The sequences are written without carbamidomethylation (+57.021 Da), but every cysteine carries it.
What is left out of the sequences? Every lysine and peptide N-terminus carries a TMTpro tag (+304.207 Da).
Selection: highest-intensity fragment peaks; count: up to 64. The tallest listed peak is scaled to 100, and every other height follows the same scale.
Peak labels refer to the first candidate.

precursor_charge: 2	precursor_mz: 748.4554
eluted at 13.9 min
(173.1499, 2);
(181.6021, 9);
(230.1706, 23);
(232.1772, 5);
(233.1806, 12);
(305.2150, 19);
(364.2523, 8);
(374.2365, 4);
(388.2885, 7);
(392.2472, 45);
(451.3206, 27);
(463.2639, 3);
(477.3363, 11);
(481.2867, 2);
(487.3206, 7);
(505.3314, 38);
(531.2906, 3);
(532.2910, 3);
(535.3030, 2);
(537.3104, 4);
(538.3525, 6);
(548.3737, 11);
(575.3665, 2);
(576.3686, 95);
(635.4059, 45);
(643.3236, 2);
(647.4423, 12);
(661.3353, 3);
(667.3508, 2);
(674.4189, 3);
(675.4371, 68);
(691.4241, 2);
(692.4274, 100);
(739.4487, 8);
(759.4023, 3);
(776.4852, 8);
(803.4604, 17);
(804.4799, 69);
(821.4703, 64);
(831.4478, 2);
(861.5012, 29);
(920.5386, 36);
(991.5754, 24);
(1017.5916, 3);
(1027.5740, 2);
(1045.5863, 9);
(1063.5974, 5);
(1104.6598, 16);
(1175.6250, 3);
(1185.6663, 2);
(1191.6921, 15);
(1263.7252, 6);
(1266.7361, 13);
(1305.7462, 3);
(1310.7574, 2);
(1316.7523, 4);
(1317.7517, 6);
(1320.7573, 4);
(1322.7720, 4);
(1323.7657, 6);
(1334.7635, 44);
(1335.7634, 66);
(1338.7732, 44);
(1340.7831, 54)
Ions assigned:
305.2150,tag ion
364.2523,a1
392.2472,b1
451.3206,y1
477.3363,a2
487.3206,b2-H2O
505.3314,b2
538.3525,y2
548.3737,a3
576.3686,b3
635.4059,y3
647.4423,a4
674.4189,y4-H2O
675.4371,b4
692.4274,y4
739.4487,p-H2O^2
776.4852,a5
803.4604,y5-H2O
804.4799,b5
821.4703,y5
861.5012,b6
920.5386,y6
991.5754,y7
1017.5916,a8
1027.5740,b8-H2O
1045.5863,b8
1104.6598,y8
Likeliest peptide: SIAVEGPSK
Conf.: 50%
Alternative assignments: SLAVEGPSK [50%]
The sequence fits with Ile and with Leu.

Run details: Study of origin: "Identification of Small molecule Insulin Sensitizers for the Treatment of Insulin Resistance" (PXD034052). Organism(s): Mus musculus. Conditions of this sample: multiplex: pooled TMTpro-16plex channels of mixed experimental conditions. Digestion was done with trypsin. Measured on Orbitrap Eclipse (HCD).